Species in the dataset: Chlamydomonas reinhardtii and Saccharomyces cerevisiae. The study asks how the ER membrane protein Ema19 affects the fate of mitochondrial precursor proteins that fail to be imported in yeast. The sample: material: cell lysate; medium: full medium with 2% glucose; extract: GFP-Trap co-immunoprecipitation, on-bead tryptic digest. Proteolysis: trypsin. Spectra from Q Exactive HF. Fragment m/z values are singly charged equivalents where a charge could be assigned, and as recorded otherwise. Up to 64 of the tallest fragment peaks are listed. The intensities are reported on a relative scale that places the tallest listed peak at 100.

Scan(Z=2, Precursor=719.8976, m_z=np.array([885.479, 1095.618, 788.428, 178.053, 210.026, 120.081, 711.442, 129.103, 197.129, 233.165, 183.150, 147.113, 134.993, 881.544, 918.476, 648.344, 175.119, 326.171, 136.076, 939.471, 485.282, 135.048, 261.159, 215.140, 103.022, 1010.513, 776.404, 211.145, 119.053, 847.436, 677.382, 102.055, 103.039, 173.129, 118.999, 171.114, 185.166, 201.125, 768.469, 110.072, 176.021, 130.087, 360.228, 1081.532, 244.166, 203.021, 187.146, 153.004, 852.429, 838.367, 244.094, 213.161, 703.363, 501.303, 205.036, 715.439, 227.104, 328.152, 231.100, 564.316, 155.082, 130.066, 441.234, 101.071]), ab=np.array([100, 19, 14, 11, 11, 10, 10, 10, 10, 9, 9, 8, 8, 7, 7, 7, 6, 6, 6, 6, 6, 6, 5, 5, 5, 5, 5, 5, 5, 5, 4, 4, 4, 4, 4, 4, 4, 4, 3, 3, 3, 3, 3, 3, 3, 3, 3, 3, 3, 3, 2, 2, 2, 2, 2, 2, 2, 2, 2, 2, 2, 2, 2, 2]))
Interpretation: ITEPIPPTTSNLR (very high)
Molecular formula: C63H107N17O21 | Calculated mass: 1437.7827 Da | Bonds covered: 6 of 12 | Source protein: Large ribosomal subunit protein uL29m (MRPL4, P36517) | Protein positions: 49-61 | Residues the ladder does not order: I1-T2, P7-L12
Identified fragments: 102.055 = imm. E, 175.119 = y(1), 187.146 = a(2), 197.129 = b(2)-H2O, 215.140 = b(2), 326.171 = b(3)-H2O, 328.152 = int TEP, 441.234 = b(4), 788.428 = y(7), 885.479 = y(8), 1095.618 = y(10)